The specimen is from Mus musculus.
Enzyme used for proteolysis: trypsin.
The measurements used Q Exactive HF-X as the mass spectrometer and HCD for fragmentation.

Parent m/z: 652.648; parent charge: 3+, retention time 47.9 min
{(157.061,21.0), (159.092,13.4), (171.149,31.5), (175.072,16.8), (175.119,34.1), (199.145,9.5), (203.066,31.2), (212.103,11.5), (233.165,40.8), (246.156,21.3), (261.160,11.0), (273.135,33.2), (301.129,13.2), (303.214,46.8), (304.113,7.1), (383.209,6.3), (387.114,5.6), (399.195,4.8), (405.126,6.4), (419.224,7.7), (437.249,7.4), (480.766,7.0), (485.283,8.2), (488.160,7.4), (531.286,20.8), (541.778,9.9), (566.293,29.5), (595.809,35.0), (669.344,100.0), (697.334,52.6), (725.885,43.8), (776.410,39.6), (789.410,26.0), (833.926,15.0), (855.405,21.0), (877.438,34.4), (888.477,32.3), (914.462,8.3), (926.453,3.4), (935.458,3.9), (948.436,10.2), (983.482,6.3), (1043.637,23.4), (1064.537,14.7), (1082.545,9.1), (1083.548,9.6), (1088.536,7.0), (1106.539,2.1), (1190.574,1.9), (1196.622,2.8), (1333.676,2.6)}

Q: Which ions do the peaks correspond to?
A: 175.07 [a2+] | 175.12 [y1+] | 203.07 [b2+] | 233.17 [internal-LF-CO] | 261.16 [internal-LF] | 304.11 [internal-SDT] | 387.11 [b4-H2O+] | 405.13 [b4+] | 437.25 [y8++] | 480.77 [y9++] | 488.16 [b5-H2O+] | 531.29 [y10++] | 595.81 [y11++] | 669.34 [y12++] | 725.89 [y13++] | 776.41 [y14++] | 833.93 [y15++] | 877.44 [y16++]

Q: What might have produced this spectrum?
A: SDSDTLFETSPSSVATRR
ID confidence: 0.99

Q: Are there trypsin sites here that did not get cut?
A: Missed sites: 1, after R17.